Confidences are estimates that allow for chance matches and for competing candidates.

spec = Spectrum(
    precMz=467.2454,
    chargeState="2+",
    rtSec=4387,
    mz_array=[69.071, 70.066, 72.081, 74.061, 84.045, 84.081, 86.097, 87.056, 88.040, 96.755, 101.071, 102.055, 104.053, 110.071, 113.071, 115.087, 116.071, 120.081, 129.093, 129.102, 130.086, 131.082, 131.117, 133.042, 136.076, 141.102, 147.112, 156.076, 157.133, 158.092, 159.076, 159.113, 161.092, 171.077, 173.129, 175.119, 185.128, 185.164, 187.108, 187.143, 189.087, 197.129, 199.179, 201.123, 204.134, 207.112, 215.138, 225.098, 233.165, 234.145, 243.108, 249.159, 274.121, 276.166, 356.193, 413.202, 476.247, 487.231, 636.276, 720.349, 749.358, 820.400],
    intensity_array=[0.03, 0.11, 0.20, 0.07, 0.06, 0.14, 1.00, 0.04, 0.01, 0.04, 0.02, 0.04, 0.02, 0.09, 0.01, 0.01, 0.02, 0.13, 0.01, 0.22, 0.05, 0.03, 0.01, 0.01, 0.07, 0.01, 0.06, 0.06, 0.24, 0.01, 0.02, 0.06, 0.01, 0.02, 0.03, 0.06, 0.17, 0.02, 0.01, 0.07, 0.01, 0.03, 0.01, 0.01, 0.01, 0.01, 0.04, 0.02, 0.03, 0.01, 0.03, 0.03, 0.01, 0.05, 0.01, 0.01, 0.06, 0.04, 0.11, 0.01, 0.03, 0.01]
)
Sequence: IAIC(+57.02)AETR (prob. 99%)
PTMs: carbamidomethylation on C4
Monoisotopic mass: 932.4750 Da
Precursor error: +1.4 ppm
Matched intensity: 50%
Cleavages seen: 6 of 7
Observed mass: 932.476 Da
Order not shown by the fragments: A5-E6
Ion assignments:
immonium T	74.061
immonium E-H2O	84.045
immonium L/I	86.097
immonium E	102.055
immonium C(cam)	133.042
a2	157.133
y1-NH3	158.092
y1	175.119
b2	185.128
IC(+57.02) internal	274.121
y2	276.166
y4	476.247
y5	636.276
y6	749.358
y7	820.400

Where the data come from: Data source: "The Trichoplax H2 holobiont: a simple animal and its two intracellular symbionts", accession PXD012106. The sample material stems from Trichoplax sp. H2. Digested with trypsin. Precursors were fragmented using HCD; instrument: Q Exactive.